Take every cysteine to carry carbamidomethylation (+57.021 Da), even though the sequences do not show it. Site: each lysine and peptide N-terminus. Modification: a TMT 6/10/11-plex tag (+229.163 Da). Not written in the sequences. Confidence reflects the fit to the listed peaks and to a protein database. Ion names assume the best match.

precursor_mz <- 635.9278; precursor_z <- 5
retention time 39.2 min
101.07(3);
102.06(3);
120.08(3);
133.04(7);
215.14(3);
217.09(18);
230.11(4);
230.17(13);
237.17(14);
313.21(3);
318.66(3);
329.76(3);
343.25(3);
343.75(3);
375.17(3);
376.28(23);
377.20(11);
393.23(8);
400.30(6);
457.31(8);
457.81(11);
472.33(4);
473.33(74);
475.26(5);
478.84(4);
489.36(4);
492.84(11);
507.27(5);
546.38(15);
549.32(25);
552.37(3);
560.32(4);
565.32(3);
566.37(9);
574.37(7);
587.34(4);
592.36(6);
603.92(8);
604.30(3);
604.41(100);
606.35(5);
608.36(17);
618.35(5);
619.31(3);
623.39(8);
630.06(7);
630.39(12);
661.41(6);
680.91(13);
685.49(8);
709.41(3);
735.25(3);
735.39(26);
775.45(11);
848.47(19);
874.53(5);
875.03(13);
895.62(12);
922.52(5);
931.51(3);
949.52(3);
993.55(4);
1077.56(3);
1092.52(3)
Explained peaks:
y1 376.28
y2 473.33
y2^2 237.17
y3 574.37
b1 393.23
b2 507.27
b4 735.39
b5 848.47
b6 949.52
b6-H2O 931.51
internal CLT 375.17
internal SDK 560.32
Imm-Q 101.07
Imm-E 102.06
Imm-C(cam) 133.04
intact tag 230.17
Assignment: YNEVLTQCCTESDKAACLTPK
Confidence: 90%
Other possibilities: none
Mods: only the fixed ones | Formula: C126[13C]12H226N31[15N]3O44S3 | Calculated monoisotopic mass: 3174.5968 Da | Intensity explained: 34% | Bonds covered: 8 of 20 | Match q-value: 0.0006
Probably mixed in: KVINAFNDGLK [z=3] - y2 489.36, y3 546.38, y4 661.41, y5 775.45, y6 922.52, y7 993.55

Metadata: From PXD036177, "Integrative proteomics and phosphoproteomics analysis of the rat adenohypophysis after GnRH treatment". The sample is from Rattus norvegicus. Experimental condition: material: adenohypophysis; multiplexed conditions: negative control and GnRH (gonadorelin) treated. The peptides result from digestion with trypsin. Note that the data were acquired on Q Exactive HF with HCD fragmentation.